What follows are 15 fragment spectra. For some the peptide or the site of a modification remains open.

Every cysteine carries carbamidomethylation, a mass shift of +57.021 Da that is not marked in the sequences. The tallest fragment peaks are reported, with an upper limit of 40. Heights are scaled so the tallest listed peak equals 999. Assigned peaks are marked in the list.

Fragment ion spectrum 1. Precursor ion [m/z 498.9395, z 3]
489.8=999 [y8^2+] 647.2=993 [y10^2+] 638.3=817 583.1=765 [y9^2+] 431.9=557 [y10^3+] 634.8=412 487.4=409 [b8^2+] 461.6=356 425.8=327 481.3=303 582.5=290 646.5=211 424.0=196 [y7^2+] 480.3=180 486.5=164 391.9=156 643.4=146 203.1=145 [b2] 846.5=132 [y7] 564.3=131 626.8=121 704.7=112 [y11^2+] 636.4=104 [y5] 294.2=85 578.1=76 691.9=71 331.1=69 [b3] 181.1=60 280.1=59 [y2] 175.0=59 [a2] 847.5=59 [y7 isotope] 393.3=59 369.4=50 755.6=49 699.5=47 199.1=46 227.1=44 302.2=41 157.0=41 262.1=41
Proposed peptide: SDQWK(+4)PLNLEEK(+4) - confident, 99%
Mods: a SILAC label on K5 and a SILAC label on K12; Cleavages seen: 8 of 11

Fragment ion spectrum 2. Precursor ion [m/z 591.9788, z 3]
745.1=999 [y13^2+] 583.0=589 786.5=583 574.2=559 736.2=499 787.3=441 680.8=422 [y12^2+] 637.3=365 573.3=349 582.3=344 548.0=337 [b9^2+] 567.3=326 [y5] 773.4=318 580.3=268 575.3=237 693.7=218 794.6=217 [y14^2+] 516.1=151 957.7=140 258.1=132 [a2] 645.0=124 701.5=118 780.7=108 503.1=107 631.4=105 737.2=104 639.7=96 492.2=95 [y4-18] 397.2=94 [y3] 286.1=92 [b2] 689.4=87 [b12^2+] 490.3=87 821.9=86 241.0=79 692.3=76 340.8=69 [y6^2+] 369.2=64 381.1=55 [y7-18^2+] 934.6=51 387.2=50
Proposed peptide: WVQDELHSVLGLSER(+6) - tentative, 50%

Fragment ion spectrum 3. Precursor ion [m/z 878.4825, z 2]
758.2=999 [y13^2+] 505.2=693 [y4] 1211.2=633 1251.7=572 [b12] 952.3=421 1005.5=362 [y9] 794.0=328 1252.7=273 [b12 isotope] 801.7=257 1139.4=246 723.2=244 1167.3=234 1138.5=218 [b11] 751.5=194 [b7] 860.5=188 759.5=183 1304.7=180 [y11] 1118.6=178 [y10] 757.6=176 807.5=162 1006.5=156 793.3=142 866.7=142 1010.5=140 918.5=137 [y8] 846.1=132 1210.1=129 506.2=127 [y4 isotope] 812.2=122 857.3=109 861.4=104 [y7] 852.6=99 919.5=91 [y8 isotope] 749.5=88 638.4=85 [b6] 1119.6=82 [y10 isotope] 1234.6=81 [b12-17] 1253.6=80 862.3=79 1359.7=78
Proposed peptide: GIAPIWISGENIPQEK(+4) - confident, 99%
Mods: a SILAC label on K16; Cleavages seen: 8 of 15

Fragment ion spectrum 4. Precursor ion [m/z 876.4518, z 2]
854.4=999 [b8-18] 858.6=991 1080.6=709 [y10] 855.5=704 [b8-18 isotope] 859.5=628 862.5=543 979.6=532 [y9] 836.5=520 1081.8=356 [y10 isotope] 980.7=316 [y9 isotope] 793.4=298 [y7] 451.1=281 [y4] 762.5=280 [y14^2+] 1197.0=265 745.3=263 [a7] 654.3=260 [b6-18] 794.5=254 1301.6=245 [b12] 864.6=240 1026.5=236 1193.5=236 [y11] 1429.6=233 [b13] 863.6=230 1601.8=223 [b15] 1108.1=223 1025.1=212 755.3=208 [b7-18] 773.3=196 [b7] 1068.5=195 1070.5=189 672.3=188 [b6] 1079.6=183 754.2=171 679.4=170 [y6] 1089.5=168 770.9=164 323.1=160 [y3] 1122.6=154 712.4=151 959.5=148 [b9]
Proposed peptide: DIQDSLTVSNEVQTAK(+4) - confident, 99%
Mods: a SILAC label on K16; Cleavages seen: 9 of 15

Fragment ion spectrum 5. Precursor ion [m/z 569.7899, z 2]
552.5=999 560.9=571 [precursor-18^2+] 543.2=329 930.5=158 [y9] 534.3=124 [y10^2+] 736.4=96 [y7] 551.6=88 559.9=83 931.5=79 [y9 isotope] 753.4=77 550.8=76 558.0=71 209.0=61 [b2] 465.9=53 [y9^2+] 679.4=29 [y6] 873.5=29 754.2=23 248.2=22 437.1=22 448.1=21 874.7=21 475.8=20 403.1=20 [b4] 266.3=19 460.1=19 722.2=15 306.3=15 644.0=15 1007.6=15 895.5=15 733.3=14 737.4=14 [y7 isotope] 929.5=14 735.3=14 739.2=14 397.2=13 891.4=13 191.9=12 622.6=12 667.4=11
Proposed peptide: AHGHGICTGPK(+4) - confident, 98%
Mods: a SILAC label on K11; Cleavages seen: 4 of 10

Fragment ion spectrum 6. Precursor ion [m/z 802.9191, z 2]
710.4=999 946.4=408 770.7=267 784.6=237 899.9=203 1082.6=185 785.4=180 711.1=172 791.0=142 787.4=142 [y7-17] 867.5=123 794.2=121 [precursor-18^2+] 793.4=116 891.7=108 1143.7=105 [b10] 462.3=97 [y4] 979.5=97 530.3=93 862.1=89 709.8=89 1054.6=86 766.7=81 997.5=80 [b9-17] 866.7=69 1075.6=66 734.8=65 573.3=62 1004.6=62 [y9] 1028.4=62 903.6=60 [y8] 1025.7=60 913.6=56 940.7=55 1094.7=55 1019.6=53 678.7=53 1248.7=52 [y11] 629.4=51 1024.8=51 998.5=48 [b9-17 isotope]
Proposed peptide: DQLDETVNVEPLTK(+4) - leaning, 75%

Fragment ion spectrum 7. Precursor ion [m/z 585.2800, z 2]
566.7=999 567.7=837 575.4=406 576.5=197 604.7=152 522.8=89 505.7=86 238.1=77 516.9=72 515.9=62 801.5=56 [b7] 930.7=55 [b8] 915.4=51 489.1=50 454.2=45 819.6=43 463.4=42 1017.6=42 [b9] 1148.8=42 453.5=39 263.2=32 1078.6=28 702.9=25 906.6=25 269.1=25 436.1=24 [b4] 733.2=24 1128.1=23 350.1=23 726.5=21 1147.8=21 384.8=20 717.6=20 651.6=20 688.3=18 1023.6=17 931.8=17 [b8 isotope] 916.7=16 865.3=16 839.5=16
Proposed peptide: FNSSDHIESK(+6) - tentative, 40%

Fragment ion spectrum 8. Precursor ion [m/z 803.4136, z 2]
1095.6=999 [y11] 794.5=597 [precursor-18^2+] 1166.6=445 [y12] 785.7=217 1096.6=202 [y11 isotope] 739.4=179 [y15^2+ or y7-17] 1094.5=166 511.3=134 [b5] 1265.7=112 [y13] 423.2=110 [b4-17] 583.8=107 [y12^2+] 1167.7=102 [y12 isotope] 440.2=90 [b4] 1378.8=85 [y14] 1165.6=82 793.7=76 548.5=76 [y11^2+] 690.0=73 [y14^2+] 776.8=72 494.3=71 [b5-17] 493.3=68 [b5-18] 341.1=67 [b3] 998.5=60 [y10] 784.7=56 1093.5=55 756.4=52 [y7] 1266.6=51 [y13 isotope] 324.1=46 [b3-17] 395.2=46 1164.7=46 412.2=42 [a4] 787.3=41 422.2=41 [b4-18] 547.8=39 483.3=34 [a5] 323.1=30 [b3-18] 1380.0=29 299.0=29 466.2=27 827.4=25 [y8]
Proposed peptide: QVLVAPGNAGTACSEK(+4) - confident, 99%
Mods: a SILAC label on K16; Cleavages seen: 7 of 15

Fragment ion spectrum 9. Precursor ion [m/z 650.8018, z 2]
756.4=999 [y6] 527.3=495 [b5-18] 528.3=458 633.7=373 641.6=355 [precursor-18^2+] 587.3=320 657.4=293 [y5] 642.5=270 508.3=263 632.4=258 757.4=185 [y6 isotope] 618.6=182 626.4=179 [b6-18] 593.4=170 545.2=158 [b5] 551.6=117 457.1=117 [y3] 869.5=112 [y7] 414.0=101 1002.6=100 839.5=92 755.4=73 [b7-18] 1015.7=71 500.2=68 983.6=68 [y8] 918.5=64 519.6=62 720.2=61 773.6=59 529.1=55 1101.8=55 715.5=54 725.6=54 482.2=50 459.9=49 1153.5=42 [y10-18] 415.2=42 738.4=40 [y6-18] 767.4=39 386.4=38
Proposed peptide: EGMNIVEAM(ox)ER(+6) - confident, 99%
Mods: oxidation on M9 and a heavy SILAC label on R11; Cleavages seen: 5 of 10

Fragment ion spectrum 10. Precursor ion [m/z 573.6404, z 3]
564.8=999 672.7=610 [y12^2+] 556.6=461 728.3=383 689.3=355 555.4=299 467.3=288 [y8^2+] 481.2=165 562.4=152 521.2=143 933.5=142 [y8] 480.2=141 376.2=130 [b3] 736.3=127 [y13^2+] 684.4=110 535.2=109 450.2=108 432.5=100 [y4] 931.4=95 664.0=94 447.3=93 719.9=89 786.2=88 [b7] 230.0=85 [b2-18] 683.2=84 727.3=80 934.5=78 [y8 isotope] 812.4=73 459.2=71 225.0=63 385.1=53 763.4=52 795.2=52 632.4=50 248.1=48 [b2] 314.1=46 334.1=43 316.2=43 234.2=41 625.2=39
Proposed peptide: DK(+4)QPNAQPQYLHGSK(+4) - leaning, 65%

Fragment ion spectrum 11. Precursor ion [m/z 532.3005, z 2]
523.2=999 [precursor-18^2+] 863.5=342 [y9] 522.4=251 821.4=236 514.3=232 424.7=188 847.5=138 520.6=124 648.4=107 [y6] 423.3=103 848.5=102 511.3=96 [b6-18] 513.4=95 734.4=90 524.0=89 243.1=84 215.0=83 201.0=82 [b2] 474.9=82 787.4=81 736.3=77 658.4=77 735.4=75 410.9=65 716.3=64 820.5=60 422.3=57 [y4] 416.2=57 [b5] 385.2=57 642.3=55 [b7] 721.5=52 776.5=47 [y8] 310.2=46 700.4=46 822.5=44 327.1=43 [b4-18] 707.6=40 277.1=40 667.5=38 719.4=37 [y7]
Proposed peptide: AESGALIEAAK(+4) - confident, 99%
Mods: a SILAC label on K11; Cleavages seen: 5 of 10

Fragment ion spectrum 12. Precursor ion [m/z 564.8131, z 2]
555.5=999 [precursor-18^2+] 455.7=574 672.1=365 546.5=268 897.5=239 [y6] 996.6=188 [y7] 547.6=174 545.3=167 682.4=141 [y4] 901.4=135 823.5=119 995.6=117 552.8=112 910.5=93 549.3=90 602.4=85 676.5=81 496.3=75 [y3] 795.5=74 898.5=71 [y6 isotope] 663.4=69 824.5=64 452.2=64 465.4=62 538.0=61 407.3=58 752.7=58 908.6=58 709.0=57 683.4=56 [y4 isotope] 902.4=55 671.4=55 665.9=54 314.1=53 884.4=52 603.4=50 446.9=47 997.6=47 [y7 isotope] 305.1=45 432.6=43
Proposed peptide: K(+4)VSQWWER(+6) - leaning, 70%

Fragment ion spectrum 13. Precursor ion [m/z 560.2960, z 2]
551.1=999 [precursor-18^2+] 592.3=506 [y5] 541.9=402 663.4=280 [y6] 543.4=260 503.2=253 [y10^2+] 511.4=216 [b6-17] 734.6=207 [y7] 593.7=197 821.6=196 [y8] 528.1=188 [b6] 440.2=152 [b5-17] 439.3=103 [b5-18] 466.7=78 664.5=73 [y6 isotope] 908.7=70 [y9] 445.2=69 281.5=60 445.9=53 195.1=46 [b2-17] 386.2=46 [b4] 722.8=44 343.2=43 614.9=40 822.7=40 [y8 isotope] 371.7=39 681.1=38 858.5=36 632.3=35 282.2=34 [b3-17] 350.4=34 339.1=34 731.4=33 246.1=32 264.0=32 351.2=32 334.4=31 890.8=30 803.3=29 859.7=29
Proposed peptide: NPSSAAPVQSR(+6) - confident, 99%
Mods: a heavy SILAC label on R11; Cleavages seen: 6 of 10

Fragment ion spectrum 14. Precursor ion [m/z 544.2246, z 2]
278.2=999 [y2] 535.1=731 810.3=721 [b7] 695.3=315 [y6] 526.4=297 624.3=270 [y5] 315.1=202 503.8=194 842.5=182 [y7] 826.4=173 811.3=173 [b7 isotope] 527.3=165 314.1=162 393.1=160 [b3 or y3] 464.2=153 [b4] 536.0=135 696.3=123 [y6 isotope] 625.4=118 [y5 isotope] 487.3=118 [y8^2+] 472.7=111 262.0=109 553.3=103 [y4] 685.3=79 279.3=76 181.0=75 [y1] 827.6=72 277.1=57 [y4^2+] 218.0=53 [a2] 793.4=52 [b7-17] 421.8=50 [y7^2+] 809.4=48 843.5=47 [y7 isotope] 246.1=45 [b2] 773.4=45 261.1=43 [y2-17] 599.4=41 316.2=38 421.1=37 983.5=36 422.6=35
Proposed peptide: NMM(ox)AACDPR(+6) - leaning, 65% or NM(ox)MAACDPR(+6) - doubtful, 30%
These differ only in where the modification sits.

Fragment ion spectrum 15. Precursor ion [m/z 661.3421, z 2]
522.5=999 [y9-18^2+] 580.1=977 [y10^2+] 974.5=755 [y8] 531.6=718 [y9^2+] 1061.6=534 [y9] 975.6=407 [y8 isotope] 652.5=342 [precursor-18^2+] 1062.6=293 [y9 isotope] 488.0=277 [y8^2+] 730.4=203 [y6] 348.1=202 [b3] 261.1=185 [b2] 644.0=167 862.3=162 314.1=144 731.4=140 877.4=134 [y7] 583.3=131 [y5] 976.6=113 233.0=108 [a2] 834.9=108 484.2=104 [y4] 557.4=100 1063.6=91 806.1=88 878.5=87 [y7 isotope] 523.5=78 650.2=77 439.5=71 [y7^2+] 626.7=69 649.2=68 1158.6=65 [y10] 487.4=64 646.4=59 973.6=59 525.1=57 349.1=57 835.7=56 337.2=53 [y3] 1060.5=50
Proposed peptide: YPSPFFVFGEK(+4) - confident, 99%
Mods: a SILAC label on K11; Cleavages seen: 8 of 10

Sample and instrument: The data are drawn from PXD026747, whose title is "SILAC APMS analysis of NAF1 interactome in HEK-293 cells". Sampled organism(s): Homo sapiens. Peptides were generated by digestion with trypsin. Spectra were acquired on LTQ Orbitrap Elite. Expect fragment mass errors of up to 0.5 m/z.